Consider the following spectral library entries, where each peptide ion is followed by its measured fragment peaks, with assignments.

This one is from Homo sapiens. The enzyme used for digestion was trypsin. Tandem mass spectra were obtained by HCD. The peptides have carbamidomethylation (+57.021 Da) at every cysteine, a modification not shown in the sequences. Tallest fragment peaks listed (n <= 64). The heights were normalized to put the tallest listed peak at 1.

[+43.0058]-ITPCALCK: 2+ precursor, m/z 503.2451
(70.07) 0.28 (imm. P)
(72.08) 0.26
(74.06) 0.08 (imm. T)
(84.04) 0.05
(84.08) 0.08 (imm. K-NH3)
(86.10) 0.80 (imm. L/I)
(102.06) 0.05
(110.07) 0.07
(120.08) 0.10
(127.09) 0.05
(129.10) 0.91 (a1)
(130.09) 0.04 (y1-NH3)
(133.04) 0.07 (imm. C(cam))
(136.08) 0.26
(145.06) 0.04
(147.11) 0.11 (y1)
(157.10) 0.90 (b1)
(159.11) 0.06
(167.06) 0.19
(173.06) 0.06
(175.12) 0.06
(187.09) 0.04
(187.11) 0.05
(187.14) 0.09
(193.10) 0.20
(201.12) 0.05
(215.14) 0.11
(230.15) 0.05 (a2)
(235.12) 0.06
(239.10) 0.05
(240.13) 0.04 (b2-H2O)
(258.09) 0.05 (internal-PC)
(258.14) 0.15 (b2)
(288.08) 0.25
(295.15) 0.04
(299.06) 0.43
(307.14) 0.11 (y2)
(329.13) 0.09 (internal-PCA)
(341.19) 0.06
(344.98) 0.06
(354.18) 0.06
(359.03) 0.06
(373.17) 0.05
(374.68) 1.00 (y6++)
(393.19) 0.08
(401.16) 0.06
(414.22) 0.04
(415.04) 0.17
(416.20) 0.06 (y7-H2O++)
(420.23) 0.06 (y3)
(425.20) 0.14 (y7++)
(442.21) 0.07 (internal-PCAL)
(472.74) 0.07
(491.26) 0.12 (y4)
(492.26) 0.30
(602.24) 0.04 (internal-PCALC)
(605.34) 0.22
(651.29) 0.14 (y5)
(652.29) 0.06
(681.36) 0.07
(718.43) 0.07
(722.37) 0.06
(748.35) 0.74 (y6)
(849.39) 0.24 (y7)
Match probability: 0.99

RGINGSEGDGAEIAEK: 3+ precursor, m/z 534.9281
(101.07) 0.20
(102.06) 0.90 (imm. E)
(110.07) 0.60
(116.07) 0.16
(127.05) 0.19
(129.07) 0.18
(129.10) 0.43 (y1-H2O)
(130.05) 0.21
(130.09) 0.27 (y1-NH3)
(147.11) 0.47 (y1)
(173.06) 0.27
(173.13) 0.55
(175.12) 0.17
(185.13) 0.65
(199.07) 0.30
(201.09) 0.19
(201.12) 0.21
(215.14) 0.19
(258.14) 0.27 (y2-H2O)
(261.64) 0.36
(276.16) 0.38 (y2)
(284.15) 0.19 (b6-H2O++)
(296.16) 0.57 (internal-AEI-H2O)
(314.17) 0.22 (internal-AEI)
(327.21) 0.32 (b3)
(347.19) 0.60 (y3)
(420.70) 0.18
(441.26) 0.37 (b4)
(460.28) 0.49 (y4)
(470.28) 0.22 (a5)
(472.69) 0.16
(498.28) 0.86 (b5)
(503.87) 0.22
(507.53) 0.21
(509.54) 0.84
(518.74) 0.19
(519.23) 0.22
(524.73) 0.46
(525.23) 0.51
(527.73) 0.40
(536.73) 1.00
(557.32) 0.30 (a6)
(567.30) 0.70 (b6-H2O)
(568.30) 0.26
(585.31) 0.79 (b6)
(589.32) 0.50 (y5)
(618.32) 0.15
(638.82) 0.48
(660.36) 0.20 (y6)
(686.36) 0.19 (a7)
(714.35) 0.48 (b7)
(717.38) 0.61 (y7)
(747.36) 0.17
(753.31) 0.21
(832.40) 0.25 (y8)
(840.38) 0.15
(866.45) 0.19
(871.41) 0.16 (y9-H2O)
(878.39) 0.17
(889.43) 0.54 (y9)
(890.42) 0.28
(943.43) 0.15 (b10)
(1028.53) 0.26
(1029.52) 0.17
Match probability: 0.99

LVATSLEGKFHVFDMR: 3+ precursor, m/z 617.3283
(110.07) 0.14 (imm. H)
(120.08) 0.60 (imm. F)
(129.10) 0.23
(136.08) 0.21
(147.11) 0.06
(173.09) 0.07 (internal-AT)
(173.13) 0.07 (internal-SL-CO)
(175.12) 0.18 (y1)
(185.17) 0.92 (a2)
(201.12) 0.09 (internal-SL)
(213.16) 0.50 (b2)
(242.11) 0.08
(249.16) 0.08
(251.12) 0.07
(262.12) 0.07
(272.17) 0.07
(275.21) 0.06
(284.20) 0.08 (b3)
(306.16) 1.00 (y2)
(315.04) 0.11
(377.15) 0.10
(419.24) 0.06
(495.19) 0.10
(496.99) 0.07
(522.93) 0.06 (y13+++)
(548.29) 0.09
(550.25) 0.08 (y4-H2O)
(568.26) 0.16 (y4)
(568.79) 0.13 (y9++)
(569.28) 0.08
(571.32) 0.12
(621.28) 0.33
(633.31) 0.10 (y10++)
(666.36) 0.07
(667.33) 0.20 (y5)
(689.85) 0.15 (y11++)
(692.36) 0.10
(695.35) 0.26
(720.35) 0.46
(721.37) 0.42
(733.37) 0.31 (y12++)
(779.44) 0.07
(783.89) 0.32 (y13++)
(804.38) 0.23 (y6)
(810.40) 0.11 (y14-H2O++)
(819.41) 0.90 (y14++)
(823.40) 0.06
(834.43) 0.08
(851.39) 0.29
(852.41) 0.36
(858.42) 0.13
(860.45) 0.10
(868.94) 0.08 (y15++)
(869.45) 0.12
(892.53) 0.09
(951.45) 0.27 (y7)
(973.44) 0.23
(998.46) 0.11
(999.48) 0.29
(1027.53) 0.08
(1130.53) 0.07
(1136.57) 0.16 (y9)
(1265.62) 0.10 (y10)
(1332.67) 0.13
Match probability: 0.99